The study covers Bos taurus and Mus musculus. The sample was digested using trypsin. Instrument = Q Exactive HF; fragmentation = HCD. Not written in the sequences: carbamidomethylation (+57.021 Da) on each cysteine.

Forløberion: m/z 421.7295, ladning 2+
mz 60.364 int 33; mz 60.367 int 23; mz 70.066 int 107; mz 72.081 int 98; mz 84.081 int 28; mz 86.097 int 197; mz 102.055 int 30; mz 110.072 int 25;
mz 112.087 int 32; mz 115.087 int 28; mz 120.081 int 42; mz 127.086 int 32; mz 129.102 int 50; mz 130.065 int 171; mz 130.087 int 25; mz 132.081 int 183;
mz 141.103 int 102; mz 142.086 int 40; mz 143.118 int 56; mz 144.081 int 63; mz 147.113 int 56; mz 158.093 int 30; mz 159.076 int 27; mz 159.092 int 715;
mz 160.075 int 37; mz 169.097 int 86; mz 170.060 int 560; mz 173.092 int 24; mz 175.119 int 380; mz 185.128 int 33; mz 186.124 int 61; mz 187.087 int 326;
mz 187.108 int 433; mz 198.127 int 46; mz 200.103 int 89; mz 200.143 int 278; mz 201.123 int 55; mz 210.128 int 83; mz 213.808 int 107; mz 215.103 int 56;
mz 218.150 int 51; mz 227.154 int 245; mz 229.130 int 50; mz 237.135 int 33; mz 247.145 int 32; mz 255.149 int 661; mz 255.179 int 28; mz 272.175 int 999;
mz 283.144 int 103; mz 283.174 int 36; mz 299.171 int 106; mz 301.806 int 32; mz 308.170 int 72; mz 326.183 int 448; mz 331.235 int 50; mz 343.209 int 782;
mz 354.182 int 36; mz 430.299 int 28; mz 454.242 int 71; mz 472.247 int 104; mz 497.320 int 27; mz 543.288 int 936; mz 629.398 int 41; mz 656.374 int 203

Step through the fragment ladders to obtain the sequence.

Precursor: m/z 421.7295; charge: 2+; neutral mass: 841.444 Da.

Take water plus a proton (19.018) as the start and read the y series from the C-terminus:
y1 175.119: +156.101 = R
y3 343.209: +168.090 = possibly A + P (order not shown)
y4 472.247: +129.038 = E
y5 543.288: +71.041 = A
y6 656.374: +113.086 = L/I
Going from the last y ion to the whole peptide (MH+): 186.08 = W

Reading, N- to C-terminus: WLAE(168.090 Da)R (unresolved stretches are given as masses). I and L are not distinguished.

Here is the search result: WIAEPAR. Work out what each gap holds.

Gap 168.090 -> PA (168.090)
Whole peptide: calculated 841.445 Da, measured 841.444.

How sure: 99%
Ion assignments:
70.066,immonium P
86.097,immonium L/I
102.055,immonium E
112.087,immonium R-NH3
141.103,internal-PA-CO
158.093,y1-NH3
159.092,immonium W
169.097,internal-PA
175.119,y1
185.128,internal-IA
229.130,y2-NH3
272.175,a2
326.183,y3-NH3
343.209,y3
454.242,y4-H2O
472.247,y4
543.288,y5
656.374,y6